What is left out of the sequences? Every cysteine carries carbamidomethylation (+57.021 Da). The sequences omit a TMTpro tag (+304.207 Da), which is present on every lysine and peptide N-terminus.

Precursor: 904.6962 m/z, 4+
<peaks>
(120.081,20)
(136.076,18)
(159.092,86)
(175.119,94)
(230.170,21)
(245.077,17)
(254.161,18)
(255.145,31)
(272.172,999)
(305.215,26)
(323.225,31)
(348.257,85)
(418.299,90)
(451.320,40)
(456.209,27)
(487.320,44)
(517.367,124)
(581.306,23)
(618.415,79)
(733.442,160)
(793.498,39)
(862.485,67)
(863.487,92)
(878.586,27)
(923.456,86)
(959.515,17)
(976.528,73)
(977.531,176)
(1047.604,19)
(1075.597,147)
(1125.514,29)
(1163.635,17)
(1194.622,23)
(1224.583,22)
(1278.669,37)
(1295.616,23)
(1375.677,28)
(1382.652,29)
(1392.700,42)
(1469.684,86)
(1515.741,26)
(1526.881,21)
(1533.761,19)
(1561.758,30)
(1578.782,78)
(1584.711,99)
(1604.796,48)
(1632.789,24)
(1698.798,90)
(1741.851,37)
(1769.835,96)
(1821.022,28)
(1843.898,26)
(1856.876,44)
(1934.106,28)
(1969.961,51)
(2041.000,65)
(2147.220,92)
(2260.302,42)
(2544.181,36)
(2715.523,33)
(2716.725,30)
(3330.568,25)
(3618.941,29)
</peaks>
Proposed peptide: LVTDENVSDNWAIDSSAVSDWNVGRPPDPR
Confidence: 90%
Formula: C150[13C]7H240N42[15N]2O54 | Bonds covered: 10 of 29 | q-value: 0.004 | Residues the ladder does not order: S8-R25, P26-D28
Ions assigned: Imm-W (159.09), y1 (175.12), int DE (245.08), y2-H2O (254.16), y2-NH3 (255.15), y2 (272.17), whole tag (305.22), b1 (418.30), b2 (517.37), y5 (581.31), b3 (618.42), b4 (733.44), b5 (862.49), b6 (976.53), a7 (1047.60), b7 (1075.60)

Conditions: Source organism: Rattus norvegicus. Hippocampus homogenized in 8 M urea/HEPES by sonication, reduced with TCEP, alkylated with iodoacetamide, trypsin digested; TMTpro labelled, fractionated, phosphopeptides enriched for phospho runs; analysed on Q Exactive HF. Experimental condition: material: hippocampus; time: aged (70 weeks old at start); tmt mix: ethanol gavage and water gavage rats; fraction: 18. The protease here was trypsin. Instrument | Q Exactive HF.